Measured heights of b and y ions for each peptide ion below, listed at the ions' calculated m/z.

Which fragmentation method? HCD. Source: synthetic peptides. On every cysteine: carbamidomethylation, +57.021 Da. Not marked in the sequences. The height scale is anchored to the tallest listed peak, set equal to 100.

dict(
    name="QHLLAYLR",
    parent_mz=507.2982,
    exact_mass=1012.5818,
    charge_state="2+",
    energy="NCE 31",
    mz=np.array([175.119,266.125,288.203,379.209,443.269,451.266,522.303,635.388,748.472,885.531]),
    ab=np.array([12.0,11.0,5.0,8.0,20.0,19.0,54.0,81.0,100.0,2.0]),
    label=["y1","b2","y2","b3","y7(2+)","y3","y4","y5","y6","y7"]
)

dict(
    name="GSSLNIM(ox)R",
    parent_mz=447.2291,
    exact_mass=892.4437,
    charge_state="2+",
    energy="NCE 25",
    mz=np.array([145.061,175.119,232.093,275.144,322.154,331.686,345.177,375.202,418.718,435.238,459.220,549.281,662.365,749.397]),
    ab=np.array([14.0,10.0,8.0,3.0,22.0,7.0,3.0,13.0,3.0,30.0,1.0,100.0,29.0,30.0]),
    label=["b2","y1","b3","y4(2+)","y2","y5(2+)","b4","y6(2+)","y7(2+)","y3","b5","y4","y5","y6"]
)

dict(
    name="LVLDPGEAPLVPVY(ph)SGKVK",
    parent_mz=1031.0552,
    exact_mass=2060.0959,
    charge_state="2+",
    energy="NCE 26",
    mz=np.array([213.160,326.244,441.271,518.330,538.324,595.345,633.846,724.388,761.359,795.425,810.923,868.437,892.477,924.979,957.481,974.513,1005.562,1056.549,1104.630,1169.633,1266.686,1337.723,1523.787,1620.840]),
    ab=np.array([11.0,1.0,11.0,3.0,1.0,1.0,1.0,11.0,4.0,33.0,100.0,16.0,4.0,9.0,81.0,1.0,6.0,8.0,26.0,1.0,47.0,12.0,3.0,9.0]),
    label=["b2","b3","b4","y5","b5","b6","y11(2+)","b7","y6","b8","y15(2+)","y16(2+)","b9","y17(2+)","y8","y18(2+)","b10","y9","b11","y10","y11","y12","y14","y15"]
)

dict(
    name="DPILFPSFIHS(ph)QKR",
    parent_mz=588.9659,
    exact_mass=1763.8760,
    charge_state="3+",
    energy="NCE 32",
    mz=np.array([175.119,213.087,326.171,431.272,439.255,498.245,586.324,590.287,598.271,663.821,720.363,735.330,776.905,848.414,995.482,1179.567]),
    ab=np.array([27.0,55.0,69.0,6.0,22.0,5.0,9.0,100.0,13.0,48.0,31.0,8.0,8.0,4.0,7.0,10.0]),
    label=["y1","b2","b3","y3","b4","y7(2+)","b5","y9(2+)","y4","y10(2+)","y11(2+)","y5","y12(2+)","y6","y7","y9"]
)

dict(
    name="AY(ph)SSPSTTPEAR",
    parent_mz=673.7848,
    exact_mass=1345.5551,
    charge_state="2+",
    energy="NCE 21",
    mz=np.array([175.119,246.156,315.074,402.106,429.719,472.251,489.138,516.751,573.299,586.191,638.266,761.379,774.271,858.432,875.318,945.464,1032.496,1101.414,1172.451]),
    ab=np.array([4.0,5.0,34.0,18.0,4.0,57.0,57.0,1.0,23.0,1.0,3.0,7.0,8.0,100.0,20.0,17.0,31.0,2.0,2.0]),
    label=["y1","y2","b2","b3","y8(2+)","y4","b4","y10(2+)","y5","b5","y11(2+)","y7","b7","y8","b8","y9","y10","b10","b11"]
)

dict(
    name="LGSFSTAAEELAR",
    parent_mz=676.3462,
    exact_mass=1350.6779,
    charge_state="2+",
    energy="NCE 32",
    mz=np.array([171.113,175.119,246.156,258.145,359.240,405.213,474.243,488.283,492.245,593.293,617.325,688.362,759.400,860.447,947.479,1094.548,1181.580,1238.601]),
    ab=np.array([28.0,18.0,10.0,35.0,8.0,2.0,4.0,20.0,2.0,1.0,29.0,71.0,71.0,68.0,100.0,19.0,9.0,17.0]),
    label=["b2","y1","y2","b3","y3","b4","y9(2+)","y4","b5","b6","y5","y6","y7","y8","y9","y10","y11","y12"]
)

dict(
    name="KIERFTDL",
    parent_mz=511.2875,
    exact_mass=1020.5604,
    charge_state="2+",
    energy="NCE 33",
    mz=np.array([132.102,242.186,247.129,337.703,388.227,445.740,527.330,651.346,674.398,775.446,780.389,890.473,893.473]),
    ab=np.array([9.0,3.0,9.0,1.0,4.0,21.0,3.0,12.0,2.0,4.0,100.0,11.0,96.0]),
    label=["y1","b2","y2","b5(2+)","b6(2+)","b7(2+)","b4","y5","b5","b6","y6","b7","y7"]
)

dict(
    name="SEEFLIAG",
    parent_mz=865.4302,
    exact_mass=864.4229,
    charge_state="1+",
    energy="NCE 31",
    mz=np.array([217.082,260.160,346.124,493.193,606.277,719.361]),
    ab=np.array([54.0,6.0,100.0,74.0,44.0,5.0]),
    label=["b2","y3","b3","b4","b5","b6"]
)

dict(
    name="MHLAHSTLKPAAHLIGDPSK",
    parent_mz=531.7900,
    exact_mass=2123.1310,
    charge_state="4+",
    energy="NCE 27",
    mz=np.array([147.113,234.145,269.107,295.647,331.198,382.191,465.915,503.246,503.610,510.276,541.305,553.304,557.977,581.656,598.654,616.330,619.351,660.016,665.037,698.369,729.414,767.933,891.451]),
    ab=np.array([13.2,5.3,34.2,2.6,86.9,7.9,23.7,10.5,21.1,7.9,7.9,13.2,5.3,10.5,100.0,21.1,47.4,5.3,18.4,18.4,10.5,5.3,5.3]),
    label=["y1","y2","b2","b5(2+)","y3","b3","b13(3+)","y5","b14(3+)","b9(2+)","b15(3+)","y11(2+)","y16(3+)","y17(3+)","b17(3+)","y6","y18(3+)","b19(3+)","y19(3+)","b13(2+)","y7","y15(2+)","b8"]
)

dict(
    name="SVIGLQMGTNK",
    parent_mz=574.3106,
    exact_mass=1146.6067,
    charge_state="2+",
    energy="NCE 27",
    mz=np.array([147.113,187.108,261.156,300.192,357.213,362.203,396.208,419.225,470.297,481.260,550.265,678.324,791.408,848.429,961.514]),
    ab=np.array([15.0,40.0,7.0,9.0,6.0,3.0,5.0,14.0,3.0,57.0,18.0,25.0,18.0,100.0,63.0]),
    label=["y1","b2","y2","b3","b4","y3","y7(2+)","y4","b5","y9(2+)","y5","y6","y7","y8","y9"]
)

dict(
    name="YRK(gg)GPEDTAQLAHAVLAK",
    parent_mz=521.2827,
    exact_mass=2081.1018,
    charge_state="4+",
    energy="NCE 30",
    mz=np.array([147.113,218.150,281.658,310.169,319.703,320.172,331.234,355.221,358.696,411.763,423.217,430.302,475.793,480.730,488.600,501.340,511.311,527.930,531.254,551.609,561.835,566.773,584.632,619.331,630.802,638.398,640.353,683.870,687.344,709.436,722.863,732.396,791.392,822.520,826.911,845.426,876.445,932.987,950.578,960.453,1021.615]),
    ab=np.array([47.0,27.0,15.0,10.0,34.0,15.0,17.0,10.0,15.0,11.0,31.0,12.0,15.0,20.0,22.0,38.0,40.0,16.0,13.0,16.0,34.0,22.0,6.0,100.0,31.0,56.0,10.0,29.0,16.0,45.0,6.0,14.0,5.0,32.0,14.0,6.0,24.0,5.0,10.0,6.0,4.0]),
    label=["y1","y2","b3(2+)","b4(2+)","y6(2+)","b2","y3","y7(2+)","b5(2+)","y8(2+)","b6(2+)","y4","y9(2+)","b7(2+)","y14(3+)","y5","y10(2+)","b13(3+)","b8(2+)","b14(3+)","y11(2+)","b9(2+)","b15(3+)","b4","b10(2+)","y6","y17(3+)","y13(2+)","b11(2+)","y7","b12(2+)","y14(2+)","b13(2+)","y8","b14(2+)","b6","b15(2+)","b16(2+)","y9","b7","y10"]
)